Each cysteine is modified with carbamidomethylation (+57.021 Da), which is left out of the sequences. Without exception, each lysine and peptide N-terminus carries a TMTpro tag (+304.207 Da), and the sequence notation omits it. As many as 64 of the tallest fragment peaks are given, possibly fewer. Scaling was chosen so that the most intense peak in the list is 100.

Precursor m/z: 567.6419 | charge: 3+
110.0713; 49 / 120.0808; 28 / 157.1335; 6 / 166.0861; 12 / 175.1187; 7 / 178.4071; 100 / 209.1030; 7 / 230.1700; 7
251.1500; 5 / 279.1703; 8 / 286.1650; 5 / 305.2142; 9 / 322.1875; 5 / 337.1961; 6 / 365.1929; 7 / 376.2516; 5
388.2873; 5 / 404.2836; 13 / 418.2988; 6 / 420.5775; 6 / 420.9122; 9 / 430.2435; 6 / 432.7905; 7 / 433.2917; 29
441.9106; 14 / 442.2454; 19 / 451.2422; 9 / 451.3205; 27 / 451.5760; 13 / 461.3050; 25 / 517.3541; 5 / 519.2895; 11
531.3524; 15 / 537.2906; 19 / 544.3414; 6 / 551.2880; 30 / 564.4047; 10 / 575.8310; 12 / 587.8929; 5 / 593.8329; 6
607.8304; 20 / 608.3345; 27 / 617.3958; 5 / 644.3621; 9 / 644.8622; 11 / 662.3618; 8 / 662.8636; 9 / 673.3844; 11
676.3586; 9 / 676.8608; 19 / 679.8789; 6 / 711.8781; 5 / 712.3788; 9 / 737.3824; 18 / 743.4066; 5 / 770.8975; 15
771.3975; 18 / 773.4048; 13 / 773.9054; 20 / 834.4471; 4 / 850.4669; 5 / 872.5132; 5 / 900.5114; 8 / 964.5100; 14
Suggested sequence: VGM[+15.9949]EINHLHALF, confident
Modifications: oxidation on M3
Calculated monoisotopic mass: 1699.9041 Da
Explained intensity: 38%
Bonds covered: 11 of 11
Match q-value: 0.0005
Protein's organism: Homo sapiens
Neutral mass: 1699.904 Da
Peptide ends: one end was not made by the enzyme
Residues whose order the peaks leave open: none
Labelled peaks: 166.0861 y1; 279.1703 y2; 404.2836 b1; 461.3050 b2; 608.3345 b3; 737.3824 b4; 850.4669 b5; 964.5100 b6; 551.2880 b7^2+; 607.8304 b8^2+; 676.3586 b9^2+; 711.8781 b10^2+; 544.3414 b3-CH4SO; 673.3844 b4-CH4SO; 900.5114 b6-CH4SO; 322.1875 internal LHA; 365.1929 internal INH; 110.0713 H immonium; 120.0808 F immonium; 305.2142 whole tag; 712.3788 b10^2+ 13C

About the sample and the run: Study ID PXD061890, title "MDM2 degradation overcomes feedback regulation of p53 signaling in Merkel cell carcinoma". The sample was prepared from Homo sapiens. Protein digestion was performed with trypsin. Spectra were recorded on Orbitrap Fusion Lumos using HCD fragmentation.